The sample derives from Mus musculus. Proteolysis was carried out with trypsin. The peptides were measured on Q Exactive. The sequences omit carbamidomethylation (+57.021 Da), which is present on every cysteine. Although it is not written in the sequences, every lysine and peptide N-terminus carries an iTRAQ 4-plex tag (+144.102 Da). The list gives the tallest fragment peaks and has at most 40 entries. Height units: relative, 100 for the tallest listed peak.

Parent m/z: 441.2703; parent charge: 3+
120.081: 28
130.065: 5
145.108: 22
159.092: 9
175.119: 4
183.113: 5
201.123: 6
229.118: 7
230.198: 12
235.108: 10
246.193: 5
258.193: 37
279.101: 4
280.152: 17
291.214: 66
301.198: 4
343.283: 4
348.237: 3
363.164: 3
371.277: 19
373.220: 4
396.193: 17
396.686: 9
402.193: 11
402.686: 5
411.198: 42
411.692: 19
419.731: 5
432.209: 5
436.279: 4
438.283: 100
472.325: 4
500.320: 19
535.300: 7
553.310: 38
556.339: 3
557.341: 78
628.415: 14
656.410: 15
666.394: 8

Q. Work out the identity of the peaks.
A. 438.283 [y2], 557.341 [b4], 291.214 [y1], 553.310 [y3], 258.193 [b1], 120.081 [immonium F], 145.108 [tag ion], 500.320 [b3], 371.277 [b2], 656.410 [b5], 628.415 [a5], 230.198 [a1], 666.394 [y4], 535.300 [y3-18], 229.118 [LD internal], 201.123 [LD-28 internal], 472.325 [a3], 343.283 [a2]

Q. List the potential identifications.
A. LIEGVLDFK, probability 0.99

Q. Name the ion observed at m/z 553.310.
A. The signal at m/z 553.310 corresponds to y3, namely the last 3 residues (DFK), charge 1+.